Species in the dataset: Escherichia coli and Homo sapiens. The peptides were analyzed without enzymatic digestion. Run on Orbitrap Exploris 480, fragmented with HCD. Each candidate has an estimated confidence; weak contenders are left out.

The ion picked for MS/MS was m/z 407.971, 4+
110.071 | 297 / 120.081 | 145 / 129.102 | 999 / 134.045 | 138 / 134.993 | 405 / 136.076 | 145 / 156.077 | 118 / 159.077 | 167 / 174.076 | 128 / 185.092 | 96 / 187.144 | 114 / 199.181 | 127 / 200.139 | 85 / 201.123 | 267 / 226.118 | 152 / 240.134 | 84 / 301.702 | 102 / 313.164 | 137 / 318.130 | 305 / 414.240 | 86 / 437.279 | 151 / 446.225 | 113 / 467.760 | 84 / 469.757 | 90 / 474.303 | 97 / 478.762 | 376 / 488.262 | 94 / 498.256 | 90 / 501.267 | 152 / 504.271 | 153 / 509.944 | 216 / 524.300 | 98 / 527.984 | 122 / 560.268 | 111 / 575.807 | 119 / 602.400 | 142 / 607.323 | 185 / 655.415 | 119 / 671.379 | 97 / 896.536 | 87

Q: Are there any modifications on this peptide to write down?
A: Negative.

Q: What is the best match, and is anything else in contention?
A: TGEKGVRVELNKPSD [99%]

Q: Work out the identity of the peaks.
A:
| m/z | ion |
|---|---|
| 134.045 | y1+ |
| 318.130 | y3+ |
| 446.225 | y4+ |
| 560.268 | y5+ |
| 671.379 | y12++ |
| 509.944 | y14+++ |
| 159.077 | b2+ |
| 414.240 | b8++ |
| 478.762 | b9++ |
| 469.757 | b9-H2O++ |

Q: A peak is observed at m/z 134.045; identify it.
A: The peak at m/z 134.045 is assigned to y1+, which represents the last residue (D), charge 1+.

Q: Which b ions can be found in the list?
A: b2, b8 and b9.

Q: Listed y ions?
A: y1, y3, y4, y5, y12 and y14.

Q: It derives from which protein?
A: Egl nine homolog 1 (EGLN1, Q9GZT9, Homo sapiens), residues 405 to 419.